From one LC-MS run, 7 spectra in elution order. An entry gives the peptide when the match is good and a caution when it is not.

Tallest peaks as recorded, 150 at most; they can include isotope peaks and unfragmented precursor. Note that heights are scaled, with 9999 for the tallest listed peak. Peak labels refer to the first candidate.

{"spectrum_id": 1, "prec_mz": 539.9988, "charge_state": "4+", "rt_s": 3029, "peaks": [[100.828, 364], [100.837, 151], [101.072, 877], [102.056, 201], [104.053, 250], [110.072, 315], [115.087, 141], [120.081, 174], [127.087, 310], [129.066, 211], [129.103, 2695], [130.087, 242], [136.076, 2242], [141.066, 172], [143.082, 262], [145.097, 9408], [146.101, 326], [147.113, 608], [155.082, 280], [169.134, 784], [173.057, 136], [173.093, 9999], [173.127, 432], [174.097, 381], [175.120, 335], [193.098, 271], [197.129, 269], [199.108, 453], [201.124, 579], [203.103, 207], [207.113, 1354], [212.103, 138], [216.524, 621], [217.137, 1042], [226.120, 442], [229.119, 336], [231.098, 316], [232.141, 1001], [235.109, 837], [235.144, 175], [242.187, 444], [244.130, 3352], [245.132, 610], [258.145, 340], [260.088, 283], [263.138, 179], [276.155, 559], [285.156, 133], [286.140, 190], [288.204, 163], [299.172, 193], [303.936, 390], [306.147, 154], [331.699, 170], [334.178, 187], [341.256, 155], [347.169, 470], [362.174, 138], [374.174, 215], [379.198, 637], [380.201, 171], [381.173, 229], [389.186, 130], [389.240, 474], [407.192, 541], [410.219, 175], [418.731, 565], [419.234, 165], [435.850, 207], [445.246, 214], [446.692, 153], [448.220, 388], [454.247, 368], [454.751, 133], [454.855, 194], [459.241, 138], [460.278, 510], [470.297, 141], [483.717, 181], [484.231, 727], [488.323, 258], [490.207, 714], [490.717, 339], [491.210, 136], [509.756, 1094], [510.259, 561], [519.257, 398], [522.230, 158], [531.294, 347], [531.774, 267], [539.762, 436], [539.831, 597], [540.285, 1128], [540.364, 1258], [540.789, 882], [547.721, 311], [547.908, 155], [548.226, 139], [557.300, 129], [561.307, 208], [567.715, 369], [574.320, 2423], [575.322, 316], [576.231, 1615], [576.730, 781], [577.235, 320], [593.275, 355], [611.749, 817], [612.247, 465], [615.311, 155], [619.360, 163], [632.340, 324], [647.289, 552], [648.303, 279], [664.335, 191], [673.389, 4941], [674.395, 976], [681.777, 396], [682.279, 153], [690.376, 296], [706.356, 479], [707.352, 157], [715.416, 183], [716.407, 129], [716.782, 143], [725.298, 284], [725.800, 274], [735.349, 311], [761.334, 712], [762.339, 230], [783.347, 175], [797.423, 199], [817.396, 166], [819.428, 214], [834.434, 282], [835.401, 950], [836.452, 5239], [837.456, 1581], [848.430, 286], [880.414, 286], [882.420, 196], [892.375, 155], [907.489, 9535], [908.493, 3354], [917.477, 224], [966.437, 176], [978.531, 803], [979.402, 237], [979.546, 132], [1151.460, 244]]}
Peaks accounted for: 175.12 is y(1) | 232.14 is y(2) | 347.17 is y(3) | 484.23 is y(4) | 647.29 is y(5) | 761.33 is y(6) | 381.17 is y(6)++ | 892.38 is y(7) | 446.69 is y(7)++ | 979.40 is y(8) | 490.21 is y(8)++ | 547.72 is y(9)++ | 1151.46 is y(10) | 576.23 is y(10)++ | 611.75 is y(11)++ | 242.19 is b(2) | 341.26 is b(3) | 470.30 is b(4) | 690.38 is b(6) | 834.43 is b(8) | 567.72 is y(10)-NH3++ | 681.78 is y(13)-H2O++ | 725.30 is y(14)-H2O++ | 917.48 is b(9)-H2O | 459.24 is b(9)-H2O++ | 102.06 is imm E | 104.05 is imm M | 110.07 is imm H | 136.08 is imm Y | 548.23 is y(9)++ 13C | 576.73 is y(10)++ 13C | 577.24 is y(10)++ 13C2 | 612.25 is y(11)++ 13C | 682.28 is y(13)-H2O++ 13C | 725.80 is y(14)-H2O++ 13C | 762.34 is y(6) 13C
Rank 1: LKVEGYSGTAGDSMNYHN(deam)GR
Confidence: 90%
Chemical formula: C90H137N27O33S
Precursor neutral mass: 2155.966 Da

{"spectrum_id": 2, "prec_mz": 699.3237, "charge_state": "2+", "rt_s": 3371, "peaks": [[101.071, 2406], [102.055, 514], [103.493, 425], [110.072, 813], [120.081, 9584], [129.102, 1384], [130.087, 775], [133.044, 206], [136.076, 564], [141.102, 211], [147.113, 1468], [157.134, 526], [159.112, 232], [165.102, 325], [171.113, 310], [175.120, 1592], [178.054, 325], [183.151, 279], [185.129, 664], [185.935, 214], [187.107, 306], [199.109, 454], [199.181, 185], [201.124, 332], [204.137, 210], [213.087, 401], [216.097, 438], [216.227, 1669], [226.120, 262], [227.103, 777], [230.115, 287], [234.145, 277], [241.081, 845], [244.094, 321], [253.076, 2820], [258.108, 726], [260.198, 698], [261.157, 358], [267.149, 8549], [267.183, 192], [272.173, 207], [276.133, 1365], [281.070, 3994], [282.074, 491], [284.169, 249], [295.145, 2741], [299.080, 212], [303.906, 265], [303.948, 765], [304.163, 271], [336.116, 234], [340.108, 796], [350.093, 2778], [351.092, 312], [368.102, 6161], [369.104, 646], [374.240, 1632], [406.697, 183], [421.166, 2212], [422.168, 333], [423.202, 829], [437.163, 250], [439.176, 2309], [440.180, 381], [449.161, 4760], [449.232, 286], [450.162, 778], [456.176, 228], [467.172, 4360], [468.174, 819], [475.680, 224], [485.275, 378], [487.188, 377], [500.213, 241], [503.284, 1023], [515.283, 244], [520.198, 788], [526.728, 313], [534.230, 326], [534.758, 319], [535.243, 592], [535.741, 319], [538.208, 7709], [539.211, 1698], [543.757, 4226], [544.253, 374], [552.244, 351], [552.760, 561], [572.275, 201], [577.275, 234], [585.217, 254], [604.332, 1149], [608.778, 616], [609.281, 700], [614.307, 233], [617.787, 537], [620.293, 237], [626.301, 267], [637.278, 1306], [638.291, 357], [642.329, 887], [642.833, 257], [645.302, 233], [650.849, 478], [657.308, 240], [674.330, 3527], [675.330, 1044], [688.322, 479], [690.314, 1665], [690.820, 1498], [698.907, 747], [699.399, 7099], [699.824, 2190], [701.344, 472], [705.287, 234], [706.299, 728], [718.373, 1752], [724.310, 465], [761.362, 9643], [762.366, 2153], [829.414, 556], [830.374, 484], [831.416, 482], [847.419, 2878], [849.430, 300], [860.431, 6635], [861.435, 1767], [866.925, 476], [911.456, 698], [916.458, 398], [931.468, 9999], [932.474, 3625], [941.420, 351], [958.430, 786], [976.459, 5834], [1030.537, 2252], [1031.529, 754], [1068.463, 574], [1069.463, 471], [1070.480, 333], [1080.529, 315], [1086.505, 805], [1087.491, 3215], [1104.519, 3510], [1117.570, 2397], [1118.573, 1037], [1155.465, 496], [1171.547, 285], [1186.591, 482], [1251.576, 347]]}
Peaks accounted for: 175.12 is y(1) | 304.16 is y(2) | 577.28 is y(4) | 674.33 is y(5) | 761.36 is y(6) | 860.43 is y(7) | 931.47 is y(8) | 1030.54 is y(9) | 1117.57 is y(10) | 281.07 is b(2) | 368.10 is b(3) | 467.17 is b(4) | 538.21 is b(5) | 637.28 is b(6) | 724.31 is b(7) | 657.31 is y(5)-NH3 | 350.09 is b(3)-H2O | 449.16 is b(4)-H2O | 520.20 is b(5)-H2O | 706.30 is b(7)-H2O | 253.08 is a(2) | 340.11 is a(3) | 439.18 is a(4) | 609.28 is a(6) | 690.31 is precursor-H2O++ | 159.11 is internal SV-CO | 171.11 is internal VA | 187.11 is internal SV | 102.06 is imm E | 110.07 is imm H | 133.04 is imm C(cam) | 282.07 is b(2) 13C | 369.10 is b(3) 13C | 440.18 is a(4) 13C | 450.16 is b(4)-H2O 13C | 468.17 is b(4) 13C | 539.21 is b(5) 13C | 675.33 is y(5) 13C | 690.82 is precursor-H2O++ 13C | 762.37 is y(6) 13C | 861.44 is y(7) 13C | 932.47 is y(8) 13C | 1118.57 is y(10) 13C
Rank 1: C(pyrocam)HSVAVSPC(cam)IER
Confidence: 75%
Precursor neutral mass: 1396.633 Da

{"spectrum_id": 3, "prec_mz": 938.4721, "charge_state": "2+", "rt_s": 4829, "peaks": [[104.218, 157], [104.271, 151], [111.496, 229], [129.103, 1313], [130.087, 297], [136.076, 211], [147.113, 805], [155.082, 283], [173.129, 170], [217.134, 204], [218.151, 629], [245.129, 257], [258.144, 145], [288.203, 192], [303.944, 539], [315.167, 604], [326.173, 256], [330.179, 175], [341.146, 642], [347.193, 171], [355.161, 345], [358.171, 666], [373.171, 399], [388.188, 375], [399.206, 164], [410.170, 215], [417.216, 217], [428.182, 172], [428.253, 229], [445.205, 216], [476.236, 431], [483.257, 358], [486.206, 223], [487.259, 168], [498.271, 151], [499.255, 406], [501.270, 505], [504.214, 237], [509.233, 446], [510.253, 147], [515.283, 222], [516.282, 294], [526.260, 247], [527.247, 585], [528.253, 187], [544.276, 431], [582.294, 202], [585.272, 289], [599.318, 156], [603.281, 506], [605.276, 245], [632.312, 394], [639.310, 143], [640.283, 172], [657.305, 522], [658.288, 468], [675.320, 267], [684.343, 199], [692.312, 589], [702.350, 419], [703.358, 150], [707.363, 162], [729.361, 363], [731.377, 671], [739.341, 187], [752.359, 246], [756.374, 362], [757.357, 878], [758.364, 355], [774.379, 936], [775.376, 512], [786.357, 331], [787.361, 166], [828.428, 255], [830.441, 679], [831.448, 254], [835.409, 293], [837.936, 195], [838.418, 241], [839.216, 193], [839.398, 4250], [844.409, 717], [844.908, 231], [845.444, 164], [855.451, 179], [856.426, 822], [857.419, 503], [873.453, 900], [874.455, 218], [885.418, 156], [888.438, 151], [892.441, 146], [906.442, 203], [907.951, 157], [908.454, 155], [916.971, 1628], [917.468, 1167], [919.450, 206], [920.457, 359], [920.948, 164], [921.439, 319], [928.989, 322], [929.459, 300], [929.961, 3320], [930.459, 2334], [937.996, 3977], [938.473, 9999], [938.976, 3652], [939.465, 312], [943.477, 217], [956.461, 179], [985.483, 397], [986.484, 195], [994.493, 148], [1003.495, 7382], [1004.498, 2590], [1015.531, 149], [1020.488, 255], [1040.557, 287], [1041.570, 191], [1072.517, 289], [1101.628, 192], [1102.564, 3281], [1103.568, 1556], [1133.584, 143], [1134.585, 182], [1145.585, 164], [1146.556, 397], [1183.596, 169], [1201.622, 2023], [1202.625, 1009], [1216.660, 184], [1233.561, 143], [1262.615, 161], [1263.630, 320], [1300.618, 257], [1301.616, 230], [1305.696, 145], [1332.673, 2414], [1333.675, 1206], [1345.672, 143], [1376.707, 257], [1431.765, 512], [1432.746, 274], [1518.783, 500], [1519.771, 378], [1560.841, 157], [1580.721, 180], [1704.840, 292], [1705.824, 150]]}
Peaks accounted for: 147.11 is y(1) | 218.15 is y(2) | 347.19 is y(3) | 476.24 is y(4) | 605.28 is y(5) | 692.31 is y(6) | 906.44 is y(8) | 1003.50 is y(9) | 1102.56 is y(10) | 1201.62 is y(11) | 1332.67 is y(12) | 1518.78 is y(14) | 1704.84 is y(16) | 358.17 is b(3) | 445.21 is b(4) | 544.28 is b(5) | 675.32 is b(6) | 774.38 is b(7) | 873.45 is b(8) | 129.10 is y(1)-H2O | 130.09 is y(1)-NH3 | 888.44 is y(8)-H2O | 985.48 is y(9)-H2O | 707.36 is y(13)-H2O++ | 844.41 is y(16)-NH3++ | 341.15 is b(3)-NH3 | 428.18 is b(4)-NH3 | 526.26 is b(5)-H2O | 527.25 is b(5)-NH3 | 657.31 is b(6)-H2O | 658.29 is b(6)-NH3 | 756.37 is b(7)-H2O | 757.36 is b(7)-NH3 | 856.43 is b(8)-NH3 | 330.18 is a(3) | 516.28 is a(5) | 929.46 is precursor-H2O++ | 929.96 is precursor-NH3++ | 938.47 is precursor++ | 373.17 is internal GESV | 417.22 is internal SVMV | 528.25 is b(5)-NH3 13C | 758.36 is b(7)-NH3 13C | 775.38 is b(7) 13C | 844.91 is y(16)-NH3++ 13C | 874.46 is b(8) 13C | 930.46 is precursor-NH3++ 13C | 938.98 is precursor++ 13C | 986.48 is y(9)-H2O 13C | 1004.50 is y(9) 13C | 1103.57 is y(10) 13C | 1202.63 is y(11) 13C | 1333.68 is y(12) 13C
Rank 1: K(carb)GESVMVVPTLSEEEAK
Confidence: 70%
Could also be: (carb)-KGESVMVVPTLSEEEAK (confidence 20%)
Too few site-determining ions to place the modification firmly.
Precursor neutral mass: 1874.930 Da

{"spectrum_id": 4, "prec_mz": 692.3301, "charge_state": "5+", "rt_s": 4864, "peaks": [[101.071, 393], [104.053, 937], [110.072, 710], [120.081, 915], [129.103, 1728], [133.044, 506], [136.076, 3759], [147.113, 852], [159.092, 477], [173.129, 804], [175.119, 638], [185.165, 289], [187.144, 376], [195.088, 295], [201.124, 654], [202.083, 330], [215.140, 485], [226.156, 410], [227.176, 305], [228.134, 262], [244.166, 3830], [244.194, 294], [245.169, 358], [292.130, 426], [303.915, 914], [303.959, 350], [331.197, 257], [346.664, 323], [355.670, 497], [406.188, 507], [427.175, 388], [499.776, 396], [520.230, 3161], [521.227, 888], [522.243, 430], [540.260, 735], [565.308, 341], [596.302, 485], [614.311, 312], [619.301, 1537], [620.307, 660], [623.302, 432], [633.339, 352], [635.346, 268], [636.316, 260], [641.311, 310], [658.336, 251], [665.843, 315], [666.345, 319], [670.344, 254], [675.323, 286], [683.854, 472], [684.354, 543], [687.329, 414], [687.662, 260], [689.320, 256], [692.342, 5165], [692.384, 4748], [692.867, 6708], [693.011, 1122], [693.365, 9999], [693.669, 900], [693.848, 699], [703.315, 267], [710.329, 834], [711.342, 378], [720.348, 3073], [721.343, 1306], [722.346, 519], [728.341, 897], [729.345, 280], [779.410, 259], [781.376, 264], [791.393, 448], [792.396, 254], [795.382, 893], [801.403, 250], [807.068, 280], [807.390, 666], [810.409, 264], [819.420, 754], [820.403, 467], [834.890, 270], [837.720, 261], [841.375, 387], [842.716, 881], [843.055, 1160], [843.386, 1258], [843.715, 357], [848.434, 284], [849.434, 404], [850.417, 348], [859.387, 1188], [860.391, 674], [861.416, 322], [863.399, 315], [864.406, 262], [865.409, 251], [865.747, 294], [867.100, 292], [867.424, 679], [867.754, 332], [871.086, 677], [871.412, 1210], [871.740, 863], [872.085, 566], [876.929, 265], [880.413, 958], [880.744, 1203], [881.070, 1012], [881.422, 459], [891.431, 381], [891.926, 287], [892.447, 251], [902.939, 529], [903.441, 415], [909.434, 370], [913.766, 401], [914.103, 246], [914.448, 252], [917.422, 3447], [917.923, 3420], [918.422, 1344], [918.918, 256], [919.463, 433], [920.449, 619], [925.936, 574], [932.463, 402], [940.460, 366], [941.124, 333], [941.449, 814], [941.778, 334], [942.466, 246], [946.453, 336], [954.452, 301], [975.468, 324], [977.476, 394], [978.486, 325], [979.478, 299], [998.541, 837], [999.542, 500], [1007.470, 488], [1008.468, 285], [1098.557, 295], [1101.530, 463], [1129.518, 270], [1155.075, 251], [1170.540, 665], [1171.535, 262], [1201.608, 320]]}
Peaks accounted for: 175.12 is y(1) | 406.19 is y(3) | 520.23 is y(4) | 619.30 is y(5) | 720.35 is y(6) | 819.42 is y(7) | 1201.61 is y(11) | 940.46 is y(16)++ | 867.10 is y(22)+++ | 195.09 is b(2) | 427.18 is b(4) | 540.26 is b(5) | 641.31 is b(6) | 728.34 is b(7) | 859.39 is b(8) | 842.72 is b(22)+++ | 880.41 is b(23)+++ | 703.32 is y(6)-NH3 | 801.40 is y(7)-H2O | 867.42 is y(15)-H2O++ | 522.24 is b(5)-H2O | 623.30 is b(6)-H2O | 710.33 is b(7)-H2O | 355.67 is b(7)-H2O++ | 841.38 is b(8)-H2O | 101.07 is imm Q | 104.05 is imm M | 110.07 is imm H | 133.04 is imm C(cam) | 136.08 is imm Y | 620.31 is y(5) 13C | 729.35 is b(7) 13C | 843.06 is b(22)+++ 13C | 843.39 is b(22)+++ 13C2 | 843.72 is b(22)+++ 13C3 | 860.39 is b(8) 13C | 880.74 is b(23)+++ 13C | 881.07 is b(23)+++ 13C2
Rank 1: HGMTLTSMYQNSNIQIHHYPN(deam)GIVTVNC(cam)AR
Confidence: 85%
Chemical formula: C147H229N45O46S3
Precursor neutral mass: 3456.614 Da

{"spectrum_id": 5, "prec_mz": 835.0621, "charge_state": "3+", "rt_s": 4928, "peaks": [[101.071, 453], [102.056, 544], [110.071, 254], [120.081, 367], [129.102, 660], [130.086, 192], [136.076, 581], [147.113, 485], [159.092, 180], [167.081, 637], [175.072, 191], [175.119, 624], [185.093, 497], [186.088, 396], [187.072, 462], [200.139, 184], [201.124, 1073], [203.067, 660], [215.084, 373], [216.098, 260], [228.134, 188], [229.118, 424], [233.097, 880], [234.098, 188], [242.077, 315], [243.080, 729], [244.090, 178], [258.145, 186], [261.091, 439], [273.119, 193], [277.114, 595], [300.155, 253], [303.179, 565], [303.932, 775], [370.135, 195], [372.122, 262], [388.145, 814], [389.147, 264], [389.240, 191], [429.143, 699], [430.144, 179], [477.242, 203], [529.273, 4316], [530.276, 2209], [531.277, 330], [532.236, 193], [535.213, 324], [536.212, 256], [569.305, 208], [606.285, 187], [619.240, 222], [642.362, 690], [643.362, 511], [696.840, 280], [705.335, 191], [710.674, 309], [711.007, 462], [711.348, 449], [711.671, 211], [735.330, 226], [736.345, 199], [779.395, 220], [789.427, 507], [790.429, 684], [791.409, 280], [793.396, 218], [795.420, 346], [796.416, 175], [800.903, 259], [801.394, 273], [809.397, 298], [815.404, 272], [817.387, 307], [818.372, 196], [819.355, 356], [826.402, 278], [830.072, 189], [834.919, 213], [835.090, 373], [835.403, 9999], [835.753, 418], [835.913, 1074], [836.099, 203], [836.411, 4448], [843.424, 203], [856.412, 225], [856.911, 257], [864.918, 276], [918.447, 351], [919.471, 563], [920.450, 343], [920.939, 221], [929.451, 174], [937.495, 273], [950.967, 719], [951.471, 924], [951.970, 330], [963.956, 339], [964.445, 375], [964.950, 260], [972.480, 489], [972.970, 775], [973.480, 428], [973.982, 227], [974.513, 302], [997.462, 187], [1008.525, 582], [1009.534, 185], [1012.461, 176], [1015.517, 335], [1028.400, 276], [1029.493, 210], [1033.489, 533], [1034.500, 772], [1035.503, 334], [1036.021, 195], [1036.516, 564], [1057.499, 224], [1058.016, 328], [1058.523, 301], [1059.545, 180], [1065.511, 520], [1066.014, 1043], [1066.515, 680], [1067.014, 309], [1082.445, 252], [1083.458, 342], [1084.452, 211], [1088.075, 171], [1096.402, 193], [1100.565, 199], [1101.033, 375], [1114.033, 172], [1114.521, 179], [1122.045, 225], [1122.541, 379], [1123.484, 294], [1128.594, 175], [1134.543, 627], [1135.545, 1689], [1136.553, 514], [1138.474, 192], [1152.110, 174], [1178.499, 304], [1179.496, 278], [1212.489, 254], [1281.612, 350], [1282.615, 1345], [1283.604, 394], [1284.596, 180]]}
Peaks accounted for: no ion series assigned
Rank 1: none found
Precursor neutral mass: 2502.164 Da

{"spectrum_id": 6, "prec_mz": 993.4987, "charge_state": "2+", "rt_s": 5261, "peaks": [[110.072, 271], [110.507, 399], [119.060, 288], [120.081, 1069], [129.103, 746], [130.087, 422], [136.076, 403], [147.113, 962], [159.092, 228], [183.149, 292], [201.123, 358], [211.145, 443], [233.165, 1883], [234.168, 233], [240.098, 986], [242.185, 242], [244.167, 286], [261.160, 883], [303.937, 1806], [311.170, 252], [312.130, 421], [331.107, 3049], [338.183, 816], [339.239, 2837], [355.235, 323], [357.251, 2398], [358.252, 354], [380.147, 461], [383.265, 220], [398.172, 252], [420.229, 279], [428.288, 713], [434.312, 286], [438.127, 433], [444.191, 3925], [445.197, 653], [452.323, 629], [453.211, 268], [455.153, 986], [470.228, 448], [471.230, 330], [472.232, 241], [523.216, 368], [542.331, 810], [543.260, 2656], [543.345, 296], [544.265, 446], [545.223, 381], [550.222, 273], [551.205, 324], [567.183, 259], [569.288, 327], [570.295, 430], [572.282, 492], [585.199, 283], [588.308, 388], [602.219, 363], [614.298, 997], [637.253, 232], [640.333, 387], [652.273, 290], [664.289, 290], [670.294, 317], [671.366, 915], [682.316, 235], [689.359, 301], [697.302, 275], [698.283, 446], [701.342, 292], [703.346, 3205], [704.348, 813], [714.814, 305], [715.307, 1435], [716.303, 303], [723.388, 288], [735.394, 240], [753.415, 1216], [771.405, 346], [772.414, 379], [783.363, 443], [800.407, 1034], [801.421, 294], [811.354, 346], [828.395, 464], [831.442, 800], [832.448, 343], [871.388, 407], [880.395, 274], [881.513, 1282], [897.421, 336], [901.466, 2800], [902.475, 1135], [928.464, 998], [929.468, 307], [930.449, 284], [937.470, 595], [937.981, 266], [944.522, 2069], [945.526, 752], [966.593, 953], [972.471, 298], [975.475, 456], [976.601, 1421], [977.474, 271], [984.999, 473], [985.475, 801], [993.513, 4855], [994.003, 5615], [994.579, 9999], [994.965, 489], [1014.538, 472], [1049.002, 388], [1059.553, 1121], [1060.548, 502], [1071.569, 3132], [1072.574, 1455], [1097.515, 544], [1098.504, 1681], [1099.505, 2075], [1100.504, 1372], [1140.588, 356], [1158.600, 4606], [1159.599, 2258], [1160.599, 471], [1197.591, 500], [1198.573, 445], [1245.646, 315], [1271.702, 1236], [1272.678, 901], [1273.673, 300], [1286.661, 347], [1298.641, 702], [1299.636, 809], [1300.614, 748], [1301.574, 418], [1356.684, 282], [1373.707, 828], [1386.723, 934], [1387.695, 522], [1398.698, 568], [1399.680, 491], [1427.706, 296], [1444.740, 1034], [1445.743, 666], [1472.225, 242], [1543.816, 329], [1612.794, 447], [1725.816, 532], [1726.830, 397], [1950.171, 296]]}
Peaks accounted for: 147.11 is y(1) | 357.25 is y(3) | 428.29 is y(4) | 542.33 is y(5) | 671.37 is y(6) | 800.41 is y(7) | 901.47 is y(8) | 1014.54 is y(9) | 1071.57 is y(10) | 1158.60 is y(11) | 1386.72 is y(13) | 1725.82 is y(17) | 261.16 is b(2) | 715.31 is b(7) | 828.40 is b(8) | 129.10 is y(1)-H2O | 130.09 is y(1)-NH3 | 242.19 is y(2)-H2O | 339.24 is y(3)-H2O | 1140.59 is y(11)-H2O | 697.30 is b(7)-H2O | 698.28 is b(7)-NH3 | 897.42 is b(9)-H2O | 233.17 is a(2) | 120.08 is imm F | 234.17 is a(2) 13C | 358.25 is y(3) 13C | 902.48 is y(8) 13C | 1072.57 is y(10) 13C | 1159.60 is y(11) 13C | 1160.60 is y(11) 13C2 | 1726.83 is y(17) 13C
Rank 1: IFN(-nh3)NGADLSGITEENAPLK
Confidence: 35%
Could also be: IFNN(-nh3)GADLSGITEENAPLK (confidence 35%)
Too few site-determining ions to place the modification firmly.
Precursor neutral mass: 1984.983 Da

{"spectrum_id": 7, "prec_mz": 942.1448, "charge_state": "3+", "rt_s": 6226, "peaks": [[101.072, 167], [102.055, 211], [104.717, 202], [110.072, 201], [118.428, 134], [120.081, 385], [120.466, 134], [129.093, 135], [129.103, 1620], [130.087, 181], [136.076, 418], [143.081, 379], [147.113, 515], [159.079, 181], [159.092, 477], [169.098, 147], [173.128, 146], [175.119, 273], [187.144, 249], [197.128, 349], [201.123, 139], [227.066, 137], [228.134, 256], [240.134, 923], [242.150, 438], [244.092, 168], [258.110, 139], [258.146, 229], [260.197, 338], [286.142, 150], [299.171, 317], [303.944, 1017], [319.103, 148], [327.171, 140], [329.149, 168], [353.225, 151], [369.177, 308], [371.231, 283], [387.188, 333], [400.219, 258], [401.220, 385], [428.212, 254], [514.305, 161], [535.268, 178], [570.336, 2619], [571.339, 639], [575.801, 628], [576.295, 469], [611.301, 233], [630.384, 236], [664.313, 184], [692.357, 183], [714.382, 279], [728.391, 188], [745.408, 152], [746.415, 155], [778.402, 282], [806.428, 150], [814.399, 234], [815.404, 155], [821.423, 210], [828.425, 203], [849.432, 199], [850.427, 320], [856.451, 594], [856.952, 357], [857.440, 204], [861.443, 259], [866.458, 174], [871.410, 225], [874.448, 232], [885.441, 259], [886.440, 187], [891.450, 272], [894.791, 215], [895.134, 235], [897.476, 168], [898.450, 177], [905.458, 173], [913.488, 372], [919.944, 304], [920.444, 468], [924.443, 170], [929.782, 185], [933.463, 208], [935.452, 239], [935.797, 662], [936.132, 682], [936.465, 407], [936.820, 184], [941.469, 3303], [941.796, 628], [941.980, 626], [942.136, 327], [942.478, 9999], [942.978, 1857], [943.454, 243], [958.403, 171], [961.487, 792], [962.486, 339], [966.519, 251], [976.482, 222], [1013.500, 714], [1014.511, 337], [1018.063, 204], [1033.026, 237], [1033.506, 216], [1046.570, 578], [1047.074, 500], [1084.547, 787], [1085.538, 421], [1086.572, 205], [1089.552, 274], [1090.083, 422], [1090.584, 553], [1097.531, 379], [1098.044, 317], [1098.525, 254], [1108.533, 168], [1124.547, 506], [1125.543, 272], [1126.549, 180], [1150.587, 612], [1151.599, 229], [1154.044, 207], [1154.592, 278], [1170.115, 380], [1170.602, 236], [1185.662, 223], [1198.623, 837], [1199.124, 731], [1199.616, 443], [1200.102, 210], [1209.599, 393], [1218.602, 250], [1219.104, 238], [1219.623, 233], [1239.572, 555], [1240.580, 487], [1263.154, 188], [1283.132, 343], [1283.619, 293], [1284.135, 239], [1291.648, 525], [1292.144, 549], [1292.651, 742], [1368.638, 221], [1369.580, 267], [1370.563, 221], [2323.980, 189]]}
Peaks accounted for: 175.12 is y(1) | 570.34 is y(6) | 814.40 is y(8) | 885.44 is y(9) | 1013.50 is y(11) | 1084.55 is y(12) | 856.45 is y(18)++ | 1018.06 is y(21)++ | 1046.57 is y(22)++ | 1090.08 is y(23)++ | 1170.12 is y(24)++ | 1198.62 is y(25)++ | 1263.15 is y(26)++ | 1291.65 is y(27)++ | 143.08 is b(2) | 242.15 is b(3) | 299.17 is b(4) | 428.21 is b(5) | 924.44 is y(10)-H2O | 1283.13 is y(27)-NH3++ | 861.44 is b(18)-H2O++ | 961.49 is b(21)-NH3++ | 400.22 is a(5) | 935.80 is precursor-H2O+++ | 228.13 is internal AVG | 244.09 is internal GEG | 258.11 is internal GAE | 286.14 is internal VGE | 369.18 is internal DPGV | 102.06 is imm E | 571.34 is y(6) 13C | 815.40 is y(8) 13C | 856.95 is y(18)++ 13C | 886.44 is y(9) 13C | 936.13 is precursor-H2O+++ 13C | 936.47 is precursor-H2O+++ 13C2 | 1014.51 is y(11) 13C | 1047.07 is y(22)++ 13C | 1090.58 is y(23)++ 13C | 1199.12 is y(25)++ 13C | 1199.62 is y(25)++ 13C2 | 1292.14 is y(27)++ 13C | 1292.65 is y(27)++ 13C2
Rank 1: AAVGEGC(cam)SGPLLATLDKVAAGAEDPGVAAR as its M+1 isotope
Confidence: 99%
Chemical formula: C119H199N35O42S
Precursor neutral mass: 2823.413 Da (M+1 peak)

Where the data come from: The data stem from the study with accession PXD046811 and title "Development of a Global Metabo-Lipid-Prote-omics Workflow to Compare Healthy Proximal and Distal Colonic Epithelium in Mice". The analysed material came from Mus musculus. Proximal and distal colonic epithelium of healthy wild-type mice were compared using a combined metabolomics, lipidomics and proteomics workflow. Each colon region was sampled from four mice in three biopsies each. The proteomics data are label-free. Recorded for this sample: genotype: wild type; health: healthy. The enzyme used for digestion was trypsin. Spectra were recorded on Q Exactive HF-X using HCD fragmentation.